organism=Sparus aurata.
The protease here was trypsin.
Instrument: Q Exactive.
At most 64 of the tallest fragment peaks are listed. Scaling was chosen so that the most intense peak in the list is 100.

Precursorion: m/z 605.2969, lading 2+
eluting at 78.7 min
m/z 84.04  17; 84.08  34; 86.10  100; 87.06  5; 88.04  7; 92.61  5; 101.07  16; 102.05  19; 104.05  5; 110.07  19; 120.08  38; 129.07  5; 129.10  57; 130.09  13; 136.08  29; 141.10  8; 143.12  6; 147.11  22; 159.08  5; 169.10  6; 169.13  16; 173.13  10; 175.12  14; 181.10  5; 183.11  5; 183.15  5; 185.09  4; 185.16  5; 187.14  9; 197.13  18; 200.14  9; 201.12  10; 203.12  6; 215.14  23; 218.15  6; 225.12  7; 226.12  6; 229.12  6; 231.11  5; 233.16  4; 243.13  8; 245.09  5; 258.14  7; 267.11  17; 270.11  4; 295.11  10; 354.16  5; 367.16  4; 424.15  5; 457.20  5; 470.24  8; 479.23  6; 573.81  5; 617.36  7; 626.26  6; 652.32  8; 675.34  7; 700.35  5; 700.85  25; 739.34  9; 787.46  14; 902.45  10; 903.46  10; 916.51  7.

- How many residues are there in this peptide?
  It has 10 residues.

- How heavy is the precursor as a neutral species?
  By the relation M = (m/z − 1.00728) × 2, M is 1208.579 Da.

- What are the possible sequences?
  ELEVLM[Oxidation]MSNK
Match probability: 0.95
Could also be: ELEVLMM[Oxidation]SNK (prob. 0.05)
Same sequence; the site is what is uncertain.

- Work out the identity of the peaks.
    86.10 imm. L/I
  129.10 y1-H2O
  84.08 imm. K-NH3
  215.14 a2
  147.11 y1
  102.05 a1
  84.04 imm. E-H2O
  130.09 y1-NH3
  903.46 y8-CH4SO
  739.34 y6
  243.13 b2
  225.12 b2-H2O
  675.34 y6-CH4SO
  626.26 y5
  479.23 y4
  354.16 b3-H2O
  87.06 imm. N
  104.05 imm. M

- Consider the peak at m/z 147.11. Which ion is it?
  m/z 147.11 is identified as y1, representing the last residue (K), charge 1+.

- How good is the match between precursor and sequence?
  The error is +1.0 ppm relative to the theoretical m/z of 605.2963.

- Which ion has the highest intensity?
  m/z 86.10 is imm. L/I: the immonium ion of leucine or isoleucine.

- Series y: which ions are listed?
  y1, y4, y5 and y6.